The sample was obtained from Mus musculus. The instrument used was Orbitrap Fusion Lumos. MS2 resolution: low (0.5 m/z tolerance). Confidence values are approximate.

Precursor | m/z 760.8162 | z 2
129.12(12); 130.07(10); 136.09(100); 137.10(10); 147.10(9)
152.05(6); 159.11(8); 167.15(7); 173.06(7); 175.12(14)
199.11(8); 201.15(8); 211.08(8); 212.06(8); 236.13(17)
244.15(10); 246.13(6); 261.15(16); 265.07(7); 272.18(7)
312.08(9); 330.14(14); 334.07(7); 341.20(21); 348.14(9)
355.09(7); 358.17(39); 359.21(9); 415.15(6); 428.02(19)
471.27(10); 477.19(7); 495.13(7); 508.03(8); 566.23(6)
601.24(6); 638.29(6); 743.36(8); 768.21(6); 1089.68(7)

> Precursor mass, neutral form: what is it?
Evaluating 2 × (m/z − 1.00728) gives 1519.618 Da.

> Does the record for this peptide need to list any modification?
Yes. Modification(s): phosphorylation on S1 and phosphorylation on S3.

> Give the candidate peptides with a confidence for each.
S(ph)PS(ph)PTFSWLPNK
Assignment confidence: very likely, 95%

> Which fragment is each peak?
m/z 147.10: y_1
m/z 261.15: y_2
m/z 358.17: y_3
m/z 471.27: y_4
m/z 1089.68: y_9
m/z 265.07: b_2
m/z 129.12: y_1-H2O
m/z 244.15: y_2-NH3
m/z 341.20: y_3-NH3
m/z 167.15: b_2-H3PO4
m/z 334.07: b_3-H3PO4
m/z 159.11: Imm-W
m/z 359.21: y_3 13C